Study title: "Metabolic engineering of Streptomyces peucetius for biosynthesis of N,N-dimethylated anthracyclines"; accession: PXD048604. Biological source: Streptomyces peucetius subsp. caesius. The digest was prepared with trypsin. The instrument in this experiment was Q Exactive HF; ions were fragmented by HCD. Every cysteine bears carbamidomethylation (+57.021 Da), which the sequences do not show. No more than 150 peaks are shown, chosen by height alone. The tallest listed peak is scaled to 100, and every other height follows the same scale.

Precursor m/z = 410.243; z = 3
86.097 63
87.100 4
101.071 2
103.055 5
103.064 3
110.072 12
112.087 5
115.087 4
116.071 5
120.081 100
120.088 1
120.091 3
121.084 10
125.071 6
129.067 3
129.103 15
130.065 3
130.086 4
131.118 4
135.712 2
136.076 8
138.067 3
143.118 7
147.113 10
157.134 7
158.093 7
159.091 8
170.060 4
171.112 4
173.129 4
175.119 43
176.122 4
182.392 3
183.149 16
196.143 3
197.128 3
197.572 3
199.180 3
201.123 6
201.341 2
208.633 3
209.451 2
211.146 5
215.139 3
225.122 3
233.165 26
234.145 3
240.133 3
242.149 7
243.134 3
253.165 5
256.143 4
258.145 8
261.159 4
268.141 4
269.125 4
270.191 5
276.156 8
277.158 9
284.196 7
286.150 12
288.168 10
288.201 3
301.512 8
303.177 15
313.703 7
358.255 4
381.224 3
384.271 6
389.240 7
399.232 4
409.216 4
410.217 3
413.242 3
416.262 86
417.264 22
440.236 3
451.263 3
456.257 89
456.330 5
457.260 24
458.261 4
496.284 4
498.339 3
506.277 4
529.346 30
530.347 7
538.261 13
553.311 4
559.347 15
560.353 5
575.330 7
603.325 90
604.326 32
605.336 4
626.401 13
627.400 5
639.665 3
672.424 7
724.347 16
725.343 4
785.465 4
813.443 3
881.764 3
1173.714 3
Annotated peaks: L/I immonium 86.10 | L/I immonium 13C 87.10 | Q immonium 101.07 | R-NH3 immonium 112.09 | F immonium 120.08 | F immonium 13C 121.08 | y1-NH3 158.09 | y1 175.12 | y1 13C 176.12 | internal PI-CO 183.15 | y3(2+) 208.63 | internal PI 211.15 | internal LQ 242.15 | b2-NH3 253.17 | b2 270.19 | y2-NH3 286.15 | y2 303.18 | y5(2+) 313.70 | y3-NH3 399.23 | y3 416.26 | y3 13C 417.26 | b4 456.26 | b4 13C 457.26 | b4 13C2 458.26 | y4 529.35 | y4 13C 530.35 | a5 575.33 | b5 603.33 | b5 13C 604.33 | y5 626.40 | y5 13C 627.40
Hits:
1. IRADFPILQR, 99%
PTMs: none | Chemical formula: C56H93N17O14 | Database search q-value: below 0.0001 | Precursor neutral mass: 1227.707 Da | Residues whose order the peaks leave open: I1-R2, A3-D4